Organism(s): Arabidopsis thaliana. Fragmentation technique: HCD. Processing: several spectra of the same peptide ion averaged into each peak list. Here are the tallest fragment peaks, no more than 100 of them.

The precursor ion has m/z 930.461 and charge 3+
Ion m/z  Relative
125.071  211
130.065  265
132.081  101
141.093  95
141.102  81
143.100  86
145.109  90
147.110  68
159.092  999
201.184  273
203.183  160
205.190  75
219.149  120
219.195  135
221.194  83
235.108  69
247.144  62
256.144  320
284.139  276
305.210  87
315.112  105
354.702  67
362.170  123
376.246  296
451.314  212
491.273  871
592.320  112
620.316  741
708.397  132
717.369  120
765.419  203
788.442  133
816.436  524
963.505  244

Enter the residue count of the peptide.
A total of 18 residues.

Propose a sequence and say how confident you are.
(+304.21)-ADEPVFVDFWAPWC(+57.02)GPC(+57.02)K(+304.21) - firm

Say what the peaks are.
ion	m/z
immonium W	159.092
internal VF-CO	219.149
internal VF	247.144
internal PW-CO	256.144
internal PW	284.139
tag ion	305.210
internal C(+57.02)GP	315.112
y3^2	354.702
internal FVD	362.170
b1	376.246
y1	451.314
b2	491.273
a3	592.320
b3	620.316
y3	708.397
b4	717.369
y4	765.419
a5	788.442
b5	816.436
b6	963.505

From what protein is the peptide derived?
Thioredoxin M1, chloroplastic (At1g03680, O48737), residues 91 to 108.

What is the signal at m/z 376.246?
Peak at m/z 376.246, assigned b1: the first residue (A), charge 1+.

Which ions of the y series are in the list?
y1, y3 and y4.

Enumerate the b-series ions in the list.
b1, b2, b3, b4, b5 and b6.